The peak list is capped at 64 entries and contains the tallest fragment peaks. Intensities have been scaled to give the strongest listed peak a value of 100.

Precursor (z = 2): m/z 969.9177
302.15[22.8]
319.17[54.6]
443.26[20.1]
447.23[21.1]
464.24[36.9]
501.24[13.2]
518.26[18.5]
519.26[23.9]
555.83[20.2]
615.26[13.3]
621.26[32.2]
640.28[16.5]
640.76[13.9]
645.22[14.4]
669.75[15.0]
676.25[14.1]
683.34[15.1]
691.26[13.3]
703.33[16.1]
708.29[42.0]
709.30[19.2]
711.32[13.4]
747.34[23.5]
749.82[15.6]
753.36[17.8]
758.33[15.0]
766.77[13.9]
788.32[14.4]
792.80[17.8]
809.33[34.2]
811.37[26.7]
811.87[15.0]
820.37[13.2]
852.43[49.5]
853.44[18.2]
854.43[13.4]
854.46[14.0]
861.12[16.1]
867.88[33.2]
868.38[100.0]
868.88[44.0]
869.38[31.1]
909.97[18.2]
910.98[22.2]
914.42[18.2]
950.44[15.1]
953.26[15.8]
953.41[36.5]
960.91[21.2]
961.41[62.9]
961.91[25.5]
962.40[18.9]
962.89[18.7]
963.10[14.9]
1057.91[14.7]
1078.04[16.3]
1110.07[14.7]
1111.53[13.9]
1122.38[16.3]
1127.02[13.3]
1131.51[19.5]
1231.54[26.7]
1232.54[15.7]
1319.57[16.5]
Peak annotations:
319.17	y2 +NW
447.23	y3 +Q
518.26	y4 +A
621.26	y5 +C
708.29	y6 +S
809.33	y7 +T
640.28	b5
753.36	b6 +L
852.43	b7 +V
1231.54	b10 +DYT
867.88	b15++
302.15	y2-NH3
501.24	y4-NH3
691.26	y6-NH3
961.41	prec-H2O++
709.30	y6 isotope
853.44	b7 isotope
1232.54	b10 isotope
Hits: {"FHPEELVDYTSCAQNW": "99%"}
Elemental formula: C87H119N21O28S
Calculated monoisotopic mass: 1937.8254 Da
Matched intensity: 35%
Cleavages seen: 10 of 15
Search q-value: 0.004
Protein: Nucleoside diphosphate kinase A (NME1, P15531)
Protein's organism: Homo sapiens
Precursor neutral mass: 1937.821 Da
Order taken from the database: F1-E5, D8-Y9

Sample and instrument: The sample under study is from Homo sapiens. Sample conditions: material: neural retina; clinical group: healthy (no visual impairment). The digest was prepared with chymotrypsin. The mass spectrometer was timsTOF Pro 2. MS2 resolution: low (0.5 m/z tolerance).